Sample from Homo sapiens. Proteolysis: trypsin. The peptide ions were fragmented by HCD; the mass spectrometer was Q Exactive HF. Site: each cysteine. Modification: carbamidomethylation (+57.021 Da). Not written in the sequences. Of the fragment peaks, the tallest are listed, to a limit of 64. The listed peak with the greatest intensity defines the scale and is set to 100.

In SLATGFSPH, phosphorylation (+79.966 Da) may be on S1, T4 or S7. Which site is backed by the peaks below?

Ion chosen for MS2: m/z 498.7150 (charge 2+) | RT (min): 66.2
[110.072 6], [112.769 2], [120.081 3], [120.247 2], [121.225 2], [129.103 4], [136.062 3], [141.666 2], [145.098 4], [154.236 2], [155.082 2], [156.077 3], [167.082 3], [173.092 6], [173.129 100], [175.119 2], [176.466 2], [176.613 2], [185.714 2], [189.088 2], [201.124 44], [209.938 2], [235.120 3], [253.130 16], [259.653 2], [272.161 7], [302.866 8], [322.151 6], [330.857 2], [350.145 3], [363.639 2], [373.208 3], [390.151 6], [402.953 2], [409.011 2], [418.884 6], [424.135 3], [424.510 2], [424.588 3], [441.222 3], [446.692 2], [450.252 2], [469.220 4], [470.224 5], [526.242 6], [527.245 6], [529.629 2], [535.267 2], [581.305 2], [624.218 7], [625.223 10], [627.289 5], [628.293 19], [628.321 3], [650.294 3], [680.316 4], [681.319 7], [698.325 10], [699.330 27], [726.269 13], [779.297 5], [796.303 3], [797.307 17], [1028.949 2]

Putting the modification on S7 matches b4 at 373.208 and y5 at 624.218; putting it on T4 does not. The assignment to S7 agrees with b2 at 201.124, b3 at 272.161 and y5 at 624.218, while the assignment to S1 does not. The modification is assigned to S7: SLATGFS[+79.9663]PH.

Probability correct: 99%
Fragment matches:
| m/z | ion |
|---|---|
| 156.077 | y1 |
| 253.130 | y2 |
| 624.218 | y5 |
| 796.303 | y7 |
| 201.124 | b2 |
| 272.161 | b3 |
| 373.208 | b4 |
| 235.120 | y2-H2O |
| 322.151 | y3-H3PO4 |
| 469.220 | y4-H3PO4 |
| 526.242 | y5-H3PO4 |
| 627.289 | y6-H3PO4 |
| 698.325 | y7-H3PO4 |
| 173.129 | a2 |
| 145.098 | internal AT-CO |
| 155.082 | internal AT-H2O |
| 173.092 | internal AT |
| 110.072 | imm(H) |
| 120.081 | imm(F) |